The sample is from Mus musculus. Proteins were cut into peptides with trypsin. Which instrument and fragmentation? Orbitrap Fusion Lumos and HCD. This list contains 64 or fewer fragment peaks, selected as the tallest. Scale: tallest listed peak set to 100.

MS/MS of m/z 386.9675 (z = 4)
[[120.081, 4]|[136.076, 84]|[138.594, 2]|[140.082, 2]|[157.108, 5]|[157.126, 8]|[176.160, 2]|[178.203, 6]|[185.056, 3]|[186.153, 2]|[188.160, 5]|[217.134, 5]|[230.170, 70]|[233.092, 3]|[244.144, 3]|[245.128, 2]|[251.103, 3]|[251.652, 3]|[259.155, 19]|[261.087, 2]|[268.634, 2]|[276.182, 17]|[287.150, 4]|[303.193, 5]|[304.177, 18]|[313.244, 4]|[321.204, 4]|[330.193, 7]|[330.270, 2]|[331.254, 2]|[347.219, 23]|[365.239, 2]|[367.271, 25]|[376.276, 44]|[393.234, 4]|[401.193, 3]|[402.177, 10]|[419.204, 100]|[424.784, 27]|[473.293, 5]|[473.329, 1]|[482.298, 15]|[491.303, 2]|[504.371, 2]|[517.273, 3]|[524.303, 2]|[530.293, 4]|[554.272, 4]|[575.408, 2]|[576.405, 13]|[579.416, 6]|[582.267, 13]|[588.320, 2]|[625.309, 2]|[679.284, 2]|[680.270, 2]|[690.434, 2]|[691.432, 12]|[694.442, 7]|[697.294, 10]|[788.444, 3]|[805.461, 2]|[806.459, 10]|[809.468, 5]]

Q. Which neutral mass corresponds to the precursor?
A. The m/z less the proton mass (1.00728), all multiplied by 4, is 1543.841 Da.

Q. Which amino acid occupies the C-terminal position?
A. Lysine, symbol K.

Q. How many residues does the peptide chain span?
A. 8 residues in total.

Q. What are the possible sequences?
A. RFDYDDK[TMT6plex]K[TMT6plex]
Reliability: confident

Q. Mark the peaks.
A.
F immonium	120.081
Y immonium	136.076
tag ion	230.170
a2	276.182
b2-NH3	287.150
b2	304.177
y2^2+	367.271
y1	376.276
b3-H2O	401.193
b3-NH3	402.177
b3	419.204
y3^2+	424.784
y4-H2O^2+	473.293
y4^2+	482.298
a4	554.272
b4	582.267
DDK[TMT6plex] internal	588.320
b5-H2O	679.284
b5-NH3	680.270
b5	697.294

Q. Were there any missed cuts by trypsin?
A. 2, after R1 and K7.

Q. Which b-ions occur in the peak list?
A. b2, b3, b4 and b5.

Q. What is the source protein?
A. Cytochrome P450 2E1 (Cyp2e1, Q05421), residues 188 to 195.

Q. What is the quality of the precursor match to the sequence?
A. The deviation from the calculated m/z of 386.9673 is +0.6 ppm.